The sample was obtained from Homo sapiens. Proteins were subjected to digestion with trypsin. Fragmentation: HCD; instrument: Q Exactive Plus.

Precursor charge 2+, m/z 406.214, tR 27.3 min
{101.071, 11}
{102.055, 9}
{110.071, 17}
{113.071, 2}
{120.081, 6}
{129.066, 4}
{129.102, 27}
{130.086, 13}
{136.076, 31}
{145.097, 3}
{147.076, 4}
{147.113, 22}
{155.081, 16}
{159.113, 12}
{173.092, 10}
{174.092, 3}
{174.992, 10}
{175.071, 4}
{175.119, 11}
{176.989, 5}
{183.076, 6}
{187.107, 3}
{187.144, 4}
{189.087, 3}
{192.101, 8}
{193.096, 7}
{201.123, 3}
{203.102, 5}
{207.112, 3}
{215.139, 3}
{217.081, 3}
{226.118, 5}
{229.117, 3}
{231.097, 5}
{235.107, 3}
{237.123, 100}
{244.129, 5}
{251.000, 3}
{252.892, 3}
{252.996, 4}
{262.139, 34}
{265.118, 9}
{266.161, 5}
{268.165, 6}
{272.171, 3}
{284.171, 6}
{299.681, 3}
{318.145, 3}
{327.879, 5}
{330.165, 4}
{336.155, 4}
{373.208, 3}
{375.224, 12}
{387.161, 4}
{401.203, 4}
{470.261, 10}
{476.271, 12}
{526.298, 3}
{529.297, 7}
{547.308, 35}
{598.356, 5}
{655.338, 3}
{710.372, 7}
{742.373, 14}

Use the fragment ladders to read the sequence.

Precursor m/z = 406.214, charge = 2+, neutral mass = 810.413 Da.

The y ladder begins at 19.018 (water plus a proton) and is read from the C-terminus:
y1 147.113: +128.095 = K
y2 262.139: +115.026 = D
y3 375.224: +113.085 = L/I
y4 476.271: +101.047 = T
y5 547.308: +71.037 = A
y6 710.372: +163.064 = Y
Gap from the last y ion to MH+: 101.05 = T

b series from the N-terminal end, starting value H+ (1.007):
b2 265.118: +264.111 = a gap, perhaps T + Y
b3 336.155: +71.037 = A

The spectrum matches TYATIDK, whose calculated mass is 810.412 Da. The steps do not tell L from I, so the letters chosen there are not shown by the ladders.

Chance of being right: 0.99
Assignments:
237.123,a2
547.308,y5
262.139,y2
136.076,imm(Y)
129.102,y1-H2O
147.113,y1
155.081,internal AT-H2O
130.086,y1-NH3
476.271,y4
375.224,y3
173.092,internal AT
265.118,b2
529.297,y5-H2O
710.372,y6
244.129,y2-H2O
336.155,b3
401.203,internal ATID
187.144,internal TI-CO
330.165,internal TID
207.112,internal YA-CO
318.145,b3-H2O
235.107,internal YA
229.117,internal ID
145.097,internal AT-CO
201.123,internal ID-CO
215.139,internal TI